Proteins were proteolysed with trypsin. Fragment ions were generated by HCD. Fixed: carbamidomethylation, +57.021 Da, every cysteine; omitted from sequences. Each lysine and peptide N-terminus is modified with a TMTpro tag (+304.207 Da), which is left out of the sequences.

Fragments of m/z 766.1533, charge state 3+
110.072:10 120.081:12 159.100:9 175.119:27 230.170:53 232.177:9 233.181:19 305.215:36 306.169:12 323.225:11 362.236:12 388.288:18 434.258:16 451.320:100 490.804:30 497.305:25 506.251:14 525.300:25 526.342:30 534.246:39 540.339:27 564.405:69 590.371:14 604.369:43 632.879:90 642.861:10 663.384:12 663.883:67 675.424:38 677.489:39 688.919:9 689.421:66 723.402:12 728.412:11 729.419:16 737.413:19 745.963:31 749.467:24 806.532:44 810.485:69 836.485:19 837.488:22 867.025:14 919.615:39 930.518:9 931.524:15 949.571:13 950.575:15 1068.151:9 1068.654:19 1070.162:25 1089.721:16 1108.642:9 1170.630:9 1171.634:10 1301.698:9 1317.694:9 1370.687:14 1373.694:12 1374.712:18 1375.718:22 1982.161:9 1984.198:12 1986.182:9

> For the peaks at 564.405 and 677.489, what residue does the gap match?
The distance between the peaks is 113.084, which fits the residue mass of leucine or isoleucine (L/I), 113.084.

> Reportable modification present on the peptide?
Nope.

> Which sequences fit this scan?
  EKNVQGIIEILK 0.99

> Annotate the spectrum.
[(305.215, "whole tag"), (434.258, "b1"), (451.320, "y1"), (490.804, "b3^2"), (540.339, "b4^2"), (564.405, "y2"), (604.369, "b5^2"), (632.879, "b6^2"), (677.489, "y3"), (689.421, "b7^2"), (745.963, "b8^2"), (806.532, "y4"), (810.485, "b9^2"), (867.025, "b10^2"), (919.615, "y5"), (1089.721, "y7")]